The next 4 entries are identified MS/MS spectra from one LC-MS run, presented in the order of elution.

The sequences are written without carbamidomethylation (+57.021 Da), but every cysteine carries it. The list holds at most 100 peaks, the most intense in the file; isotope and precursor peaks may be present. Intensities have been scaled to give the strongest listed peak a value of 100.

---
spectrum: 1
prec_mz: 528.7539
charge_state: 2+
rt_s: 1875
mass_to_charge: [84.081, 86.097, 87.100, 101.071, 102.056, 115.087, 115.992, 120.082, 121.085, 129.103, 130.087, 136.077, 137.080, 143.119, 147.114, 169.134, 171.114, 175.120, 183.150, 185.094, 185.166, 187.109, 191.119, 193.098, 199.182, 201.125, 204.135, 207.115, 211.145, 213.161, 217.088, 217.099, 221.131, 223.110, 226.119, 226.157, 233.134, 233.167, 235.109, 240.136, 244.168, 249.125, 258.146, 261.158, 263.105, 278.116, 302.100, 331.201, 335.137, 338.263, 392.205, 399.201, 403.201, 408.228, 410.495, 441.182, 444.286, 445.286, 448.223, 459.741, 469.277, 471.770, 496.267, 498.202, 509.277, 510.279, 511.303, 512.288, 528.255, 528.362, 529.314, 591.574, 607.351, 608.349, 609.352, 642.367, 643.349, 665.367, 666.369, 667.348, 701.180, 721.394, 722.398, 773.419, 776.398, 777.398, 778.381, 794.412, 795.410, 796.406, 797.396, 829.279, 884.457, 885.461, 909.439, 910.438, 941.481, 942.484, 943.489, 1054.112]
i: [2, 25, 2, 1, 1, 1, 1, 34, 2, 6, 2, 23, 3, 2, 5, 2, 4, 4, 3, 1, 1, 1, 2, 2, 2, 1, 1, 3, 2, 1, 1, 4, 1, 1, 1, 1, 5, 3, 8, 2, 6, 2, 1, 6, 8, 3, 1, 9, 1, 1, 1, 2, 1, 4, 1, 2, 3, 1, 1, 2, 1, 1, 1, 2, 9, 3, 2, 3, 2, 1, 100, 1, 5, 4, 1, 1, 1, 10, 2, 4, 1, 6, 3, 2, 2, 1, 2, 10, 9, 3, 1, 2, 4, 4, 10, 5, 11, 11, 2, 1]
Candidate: FDEGVTFGGK
Match probability: 99%
Taxon: Prevotella intermedia
Order taken from the database: G4-V5
Fragment ions:
- 147.114: y1
- 204.135: y2
- 261.158: y3
- 408.228: y4
- 509.277: y5
- 665.367: y7
- 794.412: y8
- 909.439: y9
- 263.105: b2
- 129.103: y1-18
- 130.087: y1-17
- 187.109: y2-17
- 776.398: y8-18
- 235.109: a2
- 240.136: int. GVT-18
- 258.146: int. GVT
- 302.100: int. DEG
- 84.081: K-17 immonium
- 102.056: E immonium
- 120.082: F immonium
- 121.085: F immonium iso1
- 510.279: y5 iso1
- 666.369: y7 iso1
- 777.398: y8-18 iso1
- 795.410: y8 iso1
- 796.406: y8 iso2
- 910.438: y9 iso1
Likely interfering peptide: LGYNYISPK/2 at m/z 527.78, with b2 171.114, y2 244.168, y3 331.201, y4 444.286, b4 448.223, y5 607.351, y6 721.394, y7 884.457, y8 941.481

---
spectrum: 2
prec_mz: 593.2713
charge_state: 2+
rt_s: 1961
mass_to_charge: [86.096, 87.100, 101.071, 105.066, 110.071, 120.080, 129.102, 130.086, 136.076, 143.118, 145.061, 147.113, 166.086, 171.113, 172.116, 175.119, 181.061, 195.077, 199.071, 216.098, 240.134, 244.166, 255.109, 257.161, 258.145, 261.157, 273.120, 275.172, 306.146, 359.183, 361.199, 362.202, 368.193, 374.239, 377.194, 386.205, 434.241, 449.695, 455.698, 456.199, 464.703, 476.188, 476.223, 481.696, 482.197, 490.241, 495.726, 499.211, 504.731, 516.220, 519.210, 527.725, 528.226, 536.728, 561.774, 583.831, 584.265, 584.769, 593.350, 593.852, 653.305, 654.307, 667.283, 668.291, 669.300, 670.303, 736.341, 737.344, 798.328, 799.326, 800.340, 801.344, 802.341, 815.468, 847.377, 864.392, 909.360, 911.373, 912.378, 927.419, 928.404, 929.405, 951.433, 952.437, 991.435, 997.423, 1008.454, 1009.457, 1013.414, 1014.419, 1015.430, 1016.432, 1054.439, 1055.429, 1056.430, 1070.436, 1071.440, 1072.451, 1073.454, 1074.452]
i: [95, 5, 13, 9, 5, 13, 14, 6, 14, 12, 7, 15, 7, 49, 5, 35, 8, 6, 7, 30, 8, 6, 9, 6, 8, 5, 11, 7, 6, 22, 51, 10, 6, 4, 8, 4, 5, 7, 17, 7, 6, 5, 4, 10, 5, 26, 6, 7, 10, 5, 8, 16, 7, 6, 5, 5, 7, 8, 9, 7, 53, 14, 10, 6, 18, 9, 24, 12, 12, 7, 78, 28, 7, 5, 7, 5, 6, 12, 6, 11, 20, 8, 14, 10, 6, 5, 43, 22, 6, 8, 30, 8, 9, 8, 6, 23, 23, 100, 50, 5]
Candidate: IGSQM(ox)YEWR
Match probability: 99%
Order taken from the database: none
Fragment ions:
- 175.119: y1
- 361.199: y2
- 490.241: y3
- 653.305: y4
- 800.340: y5
- 928.404: y6
- 464.703: y6^2
- 1015.430: y7
- 1072.451: y8
- 536.728: y8^2
- 171.113: b2
- 258.145: b3
- 386.205: b4
- 736.341: y5-64
- 911.373: y6-17
- 455.698: y6-18^2
- 951.433: y7-64
- 997.423: y7-18
- 499.211: y7-18^2
- 1008.454: y8-64
- 1054.439: y8-18
- 1055.429: y8-17
- 504.731: y8-64^2
- 527.725: y8-18^2
- 240.134: b3-18
- 368.193: b4-18
- 143.118: a2
- 584.265: prec-18^2
- 145.061: int. GS
- 216.098: int. SQ
- 255.109: int. GSQ-18
- 273.120: int. GSQ
- 86.096: L/I immonium
- 101.071: Q immonium
- 136.076: Y immonium
- 87.100: L/I immonium iso1
- 172.116: b2 iso1
- 362.202: y2 iso1
- 456.199: y6-18^2 iso1
- 528.226: y8-18^2 iso1
- 584.769: prec-18^2 iso1
- 654.307: y4 iso1
- 737.344: y5-64 iso1
- 801.344: y5 iso1
- 802.341: y5 iso2
- 912.378: y6-17 iso1
- 929.405: y6 iso1
- 952.437: y7-64 iso1
- 1009.457: y8-64 iso1
- 1016.432: y7 iso1
- 1056.430: y8-17 iso1
- 1073.454: y8 iso1
- 1074.452: y8 iso2

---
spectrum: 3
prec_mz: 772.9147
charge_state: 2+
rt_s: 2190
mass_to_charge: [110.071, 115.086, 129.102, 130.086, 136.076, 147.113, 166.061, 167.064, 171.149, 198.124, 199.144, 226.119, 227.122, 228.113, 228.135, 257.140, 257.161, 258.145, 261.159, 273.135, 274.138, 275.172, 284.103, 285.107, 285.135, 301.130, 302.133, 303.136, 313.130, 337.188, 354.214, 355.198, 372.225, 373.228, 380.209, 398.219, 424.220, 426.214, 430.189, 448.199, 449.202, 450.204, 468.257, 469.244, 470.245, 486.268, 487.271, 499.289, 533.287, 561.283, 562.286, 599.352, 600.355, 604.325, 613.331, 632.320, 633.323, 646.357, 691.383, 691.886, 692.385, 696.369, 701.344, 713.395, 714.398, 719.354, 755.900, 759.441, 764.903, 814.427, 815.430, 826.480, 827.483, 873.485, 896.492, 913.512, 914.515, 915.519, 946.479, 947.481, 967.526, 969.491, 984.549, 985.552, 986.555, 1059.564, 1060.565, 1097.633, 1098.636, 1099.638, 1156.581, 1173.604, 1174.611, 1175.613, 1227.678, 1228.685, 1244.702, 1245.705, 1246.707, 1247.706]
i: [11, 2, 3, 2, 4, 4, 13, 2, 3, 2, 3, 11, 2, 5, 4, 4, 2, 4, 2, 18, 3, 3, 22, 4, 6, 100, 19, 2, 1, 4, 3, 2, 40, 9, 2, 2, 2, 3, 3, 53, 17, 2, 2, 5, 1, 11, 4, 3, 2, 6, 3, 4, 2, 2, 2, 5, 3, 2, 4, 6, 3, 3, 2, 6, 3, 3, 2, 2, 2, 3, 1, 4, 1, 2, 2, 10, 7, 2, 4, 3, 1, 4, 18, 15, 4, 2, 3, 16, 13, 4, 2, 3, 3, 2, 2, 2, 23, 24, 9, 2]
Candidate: YHFIASLNLNPQK
Match probability: 99%
Order taken from the database: none
Fragment ions:
- 147.113: y1
- 275.172: y2
- 372.225: y3
- 486.268: y4
- 599.352: y5
- 713.395: y6
- 826.480: y7
- 913.512: y8
- 984.549: y9
- 1097.633: y10
- 1244.702: y11
- 691.383: y12^2
- 301.130: b2
- 448.199: b3
- 561.283: b4
- 632.320: b5
- 719.354: b6
- 946.479: b8
- 1059.564: b9
- 1173.604: b10
- 129.102: y1-18
- 130.086: y1-17
- 257.161: y2-18
- 258.145: y2-17
- 354.214: y3-18
- 355.198: y3-17
- 468.257: y4-18
- 469.244: y4-17
- 696.369: y6-17
- 896.492: y8-17
- 967.526: y9-17
- 1227.678: y11-17
- 430.189: b3-18
- 701.344: b6-18
- 814.427: b7-18
- 1156.581: b10-17
- 273.135: a2
- 533.287: a4
- 604.325: a5
- 198.124: int. PQ-28
- 226.119: int. PQ
- 228.135: int. LN
- 257.140: int. HF-28
- 261.159: int. FI
- 285.135: int. HF
- 398.219: int. HFI
- 110.071: H immonium
- 136.076: Y immonium
- 227.122: int. PQ iso1
- 274.138: a2 iso1
- 302.133: b2 iso1
- 303.136: b2 iso2
- 373.228: y3 iso1
- 449.202: b3 iso1
- 450.204: b3 iso2
- 470.245: y4-17 iso1
- 487.271: y4 iso1
- 562.286: b4 iso1
- 600.355: y5 iso1
- 633.323: b5 iso1
- 691.886: y12^2 iso1
- 692.385: y12^2 iso2
- 714.398: y6 iso1
- 815.430: b7-18 iso1
- 827.483: y7 iso1
- 914.515: y8 iso1
- 915.519: y8 iso2
- 947.481: b8 iso1
- 985.552: y9 iso1
- 986.555: y9 iso2
- 1098.636: y10 iso1
- 1099.638: y10 iso2
- 1174.611: b10 iso1
- 1175.613: b10 iso2
- 1228.685: y11-17 iso1
- 1245.705: y11 iso1
- 1246.707: y11 iso2
- 1247.706: y11 iso3

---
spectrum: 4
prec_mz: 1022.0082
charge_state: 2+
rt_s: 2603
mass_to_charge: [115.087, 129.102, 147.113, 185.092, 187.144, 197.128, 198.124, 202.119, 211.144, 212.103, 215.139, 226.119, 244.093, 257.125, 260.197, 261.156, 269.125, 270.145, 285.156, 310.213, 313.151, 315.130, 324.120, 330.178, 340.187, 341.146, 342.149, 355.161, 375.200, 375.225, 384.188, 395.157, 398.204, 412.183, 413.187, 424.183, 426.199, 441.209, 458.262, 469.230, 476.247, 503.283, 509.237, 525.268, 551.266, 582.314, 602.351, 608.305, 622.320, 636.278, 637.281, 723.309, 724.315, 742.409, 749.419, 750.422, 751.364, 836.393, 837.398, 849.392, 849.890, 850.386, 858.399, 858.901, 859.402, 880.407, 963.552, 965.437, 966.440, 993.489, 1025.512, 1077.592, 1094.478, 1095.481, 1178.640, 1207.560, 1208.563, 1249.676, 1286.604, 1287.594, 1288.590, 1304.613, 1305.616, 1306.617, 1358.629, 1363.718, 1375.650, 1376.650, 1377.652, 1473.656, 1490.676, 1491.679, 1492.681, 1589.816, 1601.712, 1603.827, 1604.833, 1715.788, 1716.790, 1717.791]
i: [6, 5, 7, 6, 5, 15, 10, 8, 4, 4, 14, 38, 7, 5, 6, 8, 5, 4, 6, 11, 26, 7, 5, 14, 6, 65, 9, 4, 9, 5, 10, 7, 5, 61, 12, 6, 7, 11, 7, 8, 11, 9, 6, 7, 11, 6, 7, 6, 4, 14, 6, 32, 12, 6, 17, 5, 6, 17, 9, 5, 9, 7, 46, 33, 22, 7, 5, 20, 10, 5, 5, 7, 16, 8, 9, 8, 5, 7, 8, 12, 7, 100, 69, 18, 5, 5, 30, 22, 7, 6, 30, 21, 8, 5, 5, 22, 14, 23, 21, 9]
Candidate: LTIPQDAPLEELSCTNNK
Match probability: 99%
Order taken from the database: L1-T2, P4-Q5
Fragment ions:
- 147.113: y1
- 261.156: y2
- 375.200: y3
- 476.247: y4
- 636.278: y5
- 723.309: y6
- 836.393: y7
- 965.437: y8
- 1094.478: y9
- 1207.560: y10
- 1304.613: y11
- 1375.650: y12
- 1490.676: y13
- 1715.788: y15
- 858.399: y15^2
- 215.139: b2
- 129.102: y1-18
- 1286.604: y11-18
- 1287.594: y11-17
- 1358.629: y12-17
- 1473.656: y13-17
- 1601.712: y14-17
- 849.392: y15-18^2
- 849.890: y15-17^2
- 197.128: b2-18
- 310.213: b3-18
- 187.144: a2
- 198.124: int. PQ-28
- 211.144: int. IP
- 226.119: int. PQ
- 244.093: int. QD
- 315.130: int. QDA
- 340.187: int. PLE
- 341.146: int. PQD
- 412.183: int. PQDA
- 469.230: int. PLEE
- 509.237: int. PQDAP
- 582.314: int. PLEEL
- 622.320: int. PQDAPL
- 342.149: int. PQD iso1
- 413.187: int. PQDA iso1
- 637.281: y5 iso1
- 724.315: y6 iso1
- 837.398: y7 iso1
- 850.386: y15-17^2 iso1
- 858.901: y15^2 iso1
- 859.402: y15^2 iso2
- 966.440: y8 iso1
- 1095.481: y9 iso1
- 1208.563: y10 iso1
- 1288.590: y11-17 iso1
- 1305.616: y11 iso1
- 1306.617: y11 iso2
- 1376.650: y12 iso1
- 1377.652: y12 iso2
- 1491.679: y13 iso1
- 1492.681: y13 iso2
- 1716.790: y15 iso1
- 1717.791: y15 iso2

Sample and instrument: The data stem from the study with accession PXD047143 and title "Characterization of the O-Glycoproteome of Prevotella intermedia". The sample was prepared from Prevotella intermedia ATCC 25611 = DSM 20706. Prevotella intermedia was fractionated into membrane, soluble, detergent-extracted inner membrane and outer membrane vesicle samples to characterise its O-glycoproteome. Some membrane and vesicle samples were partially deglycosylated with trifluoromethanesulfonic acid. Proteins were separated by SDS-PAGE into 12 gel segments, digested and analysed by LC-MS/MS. Sample conditions: strain: ATCC 25611. Digestion enzyme: trypsin. The instrument in this experiment was Orbitrap Fusion Lumos.